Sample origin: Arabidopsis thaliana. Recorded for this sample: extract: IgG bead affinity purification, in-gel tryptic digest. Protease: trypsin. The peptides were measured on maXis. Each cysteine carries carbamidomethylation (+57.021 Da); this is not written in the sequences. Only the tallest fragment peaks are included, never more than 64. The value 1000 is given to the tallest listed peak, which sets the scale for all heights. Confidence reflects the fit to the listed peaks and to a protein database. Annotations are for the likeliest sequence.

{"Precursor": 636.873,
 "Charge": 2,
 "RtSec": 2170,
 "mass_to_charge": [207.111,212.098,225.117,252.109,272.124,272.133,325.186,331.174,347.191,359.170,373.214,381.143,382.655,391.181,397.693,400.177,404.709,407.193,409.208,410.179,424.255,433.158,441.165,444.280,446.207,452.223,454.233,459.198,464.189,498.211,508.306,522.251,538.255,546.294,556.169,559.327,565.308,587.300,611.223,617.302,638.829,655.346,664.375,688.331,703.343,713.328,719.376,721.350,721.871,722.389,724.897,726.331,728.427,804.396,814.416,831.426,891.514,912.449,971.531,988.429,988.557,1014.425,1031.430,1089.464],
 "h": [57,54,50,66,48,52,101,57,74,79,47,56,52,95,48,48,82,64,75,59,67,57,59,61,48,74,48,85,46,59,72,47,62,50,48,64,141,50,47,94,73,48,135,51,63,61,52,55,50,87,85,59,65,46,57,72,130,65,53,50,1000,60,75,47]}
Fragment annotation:
988.557  y8
565.308  y4
664.375  y5
891.514  y7
325.186  internal PNL
452.223  y3
424.255  internal PNLV
971.531  y8-NH3
272.133  y2-NH3
Best match: GVKPNLVIYNR (confidence 99%)
Modified residues: none
Theoretical neutral mass: 1271.7350 Da
Explained intensity: 34%
Backbone bonds with an ion: 5 of 10
Neutral mass: 1271.731 Da
Termini: one end was not made by the enzyme
Order taken from the database: G1-K3, N5-L6, Y9-R11